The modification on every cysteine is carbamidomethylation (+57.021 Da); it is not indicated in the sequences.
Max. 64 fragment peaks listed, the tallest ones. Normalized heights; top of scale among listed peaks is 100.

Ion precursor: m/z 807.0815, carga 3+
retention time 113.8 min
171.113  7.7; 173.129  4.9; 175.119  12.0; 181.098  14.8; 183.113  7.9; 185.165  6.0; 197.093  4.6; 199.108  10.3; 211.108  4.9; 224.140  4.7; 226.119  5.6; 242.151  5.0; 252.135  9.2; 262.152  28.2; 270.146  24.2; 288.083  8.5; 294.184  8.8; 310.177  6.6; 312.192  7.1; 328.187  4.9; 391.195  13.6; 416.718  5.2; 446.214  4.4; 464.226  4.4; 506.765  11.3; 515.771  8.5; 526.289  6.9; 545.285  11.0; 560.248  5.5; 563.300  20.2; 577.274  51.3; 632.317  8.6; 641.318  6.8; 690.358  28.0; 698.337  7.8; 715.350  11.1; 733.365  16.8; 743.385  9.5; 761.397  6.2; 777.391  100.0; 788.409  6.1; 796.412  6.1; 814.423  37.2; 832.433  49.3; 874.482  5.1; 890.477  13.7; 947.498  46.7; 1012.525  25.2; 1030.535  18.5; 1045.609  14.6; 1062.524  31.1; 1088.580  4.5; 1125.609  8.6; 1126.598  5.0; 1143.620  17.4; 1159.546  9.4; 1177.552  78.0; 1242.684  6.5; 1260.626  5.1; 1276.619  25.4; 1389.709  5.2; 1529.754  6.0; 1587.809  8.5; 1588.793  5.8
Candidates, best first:
#1 (ac)-LNPQHTVPTLVDDGLSIWESR - medium, 80%
Observed mass: 2418.223 Da
Explained peaks:
171.113	int GL
175.119	y1
181.098	int PT-H2O
199.108	int PT
226.119	int PQ
242.151	a2
252.135	b2-H2O
262.152	y2
270.146	b2
288.083	int DDG
294.184	int PTL-H2O
312.192	int PTL
328.187	int LVD
391.195	y3
416.718	b7 2+
464.226	int PQHT
506.765	b9-H2O 2+
515.771	b9 2+
526.289	int PTLVD
560.248	y4-NH3
577.274	y4
632.317	b5
641.318	int PTLVDD
690.358	y5
715.350	b6-H2O
733.365	b6
777.391	y6
814.423	b7-H2O
832.433	b7
890.477	y7
947.498	y8
1012.525	b9-H2O
1030.535	b9
1062.524	y9
1125.609	b10-H2O
1126.598	b10-NH3
1143.620	b10
1159.546	y10-H2O
1177.552	y10
1242.684	b11
1276.619	y11
1389.709	y12
1529.754	b14
1587.809	y14

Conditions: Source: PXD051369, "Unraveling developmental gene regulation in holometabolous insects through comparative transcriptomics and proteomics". The biological material was derived from Bombyx mori. Experimental condition: material: whole animal; time: pupa, day 3 post-pupation; stage: pupa. The proteins underwent trypsin digestion. Precursors were fragmented using HCD; instrument: Orbitrap Exploris 480.